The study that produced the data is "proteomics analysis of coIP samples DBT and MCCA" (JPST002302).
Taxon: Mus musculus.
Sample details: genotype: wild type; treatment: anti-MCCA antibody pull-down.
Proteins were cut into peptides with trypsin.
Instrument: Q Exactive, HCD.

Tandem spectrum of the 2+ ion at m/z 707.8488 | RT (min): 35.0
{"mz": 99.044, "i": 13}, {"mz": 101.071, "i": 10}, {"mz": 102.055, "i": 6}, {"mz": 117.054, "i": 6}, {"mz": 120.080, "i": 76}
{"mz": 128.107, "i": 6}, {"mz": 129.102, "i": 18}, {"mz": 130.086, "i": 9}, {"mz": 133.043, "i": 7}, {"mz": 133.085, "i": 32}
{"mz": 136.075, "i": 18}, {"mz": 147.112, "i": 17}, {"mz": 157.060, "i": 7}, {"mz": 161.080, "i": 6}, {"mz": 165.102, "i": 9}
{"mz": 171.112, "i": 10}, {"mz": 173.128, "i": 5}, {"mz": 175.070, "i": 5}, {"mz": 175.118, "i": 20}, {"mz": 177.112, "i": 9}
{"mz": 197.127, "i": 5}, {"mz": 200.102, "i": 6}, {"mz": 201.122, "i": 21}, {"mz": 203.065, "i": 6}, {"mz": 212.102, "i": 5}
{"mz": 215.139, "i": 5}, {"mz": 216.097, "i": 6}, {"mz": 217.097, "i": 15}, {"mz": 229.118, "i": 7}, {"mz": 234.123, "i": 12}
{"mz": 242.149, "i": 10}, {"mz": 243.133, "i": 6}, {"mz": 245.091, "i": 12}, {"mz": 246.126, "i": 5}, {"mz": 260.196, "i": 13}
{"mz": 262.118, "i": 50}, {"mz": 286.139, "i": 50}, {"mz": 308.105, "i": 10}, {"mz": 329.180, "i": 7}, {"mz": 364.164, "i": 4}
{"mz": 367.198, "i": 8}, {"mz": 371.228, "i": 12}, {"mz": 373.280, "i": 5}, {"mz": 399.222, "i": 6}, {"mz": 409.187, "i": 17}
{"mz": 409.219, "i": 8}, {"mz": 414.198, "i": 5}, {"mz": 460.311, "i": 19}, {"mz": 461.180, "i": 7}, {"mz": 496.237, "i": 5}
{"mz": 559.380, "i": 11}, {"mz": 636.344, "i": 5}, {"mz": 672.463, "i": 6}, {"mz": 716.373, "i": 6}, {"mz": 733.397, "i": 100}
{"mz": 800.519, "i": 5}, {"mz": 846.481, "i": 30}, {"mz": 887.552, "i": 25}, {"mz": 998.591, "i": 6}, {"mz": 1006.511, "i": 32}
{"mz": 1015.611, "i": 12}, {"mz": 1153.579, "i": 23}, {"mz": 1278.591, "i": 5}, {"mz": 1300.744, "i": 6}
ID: FNFC(+57.02)LPNLSFR [0.99]
Monoisotopic mass: 1413.6863 Da
Matched intensity: 48%
Bond coverage: 7 of 10
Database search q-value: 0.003
Specificity: one end was not made by the enzyme
Order taken from the database: F1-N2, N7-L8, S9-F10
Identified fragments: [(120.080, "imm F"), (133.043, "imm C(cam)"), (173.128, "int LS-CO"), (175.118, "y1"), (201.122, "int LS"), (212.102, "int PN"), (234.123, "a2"), (245.091, "b2-NH3"), (262.118, "b2"), (308.105, "int FC(+57.02)"), (409.187, "b3"), (409.219, "y3"), (636.344, "y5"), (716.373, "y6-NH3"), (733.397, "y6"), (846.481, "y7"), (1006.511, "y8"), (1153.579, "y9")]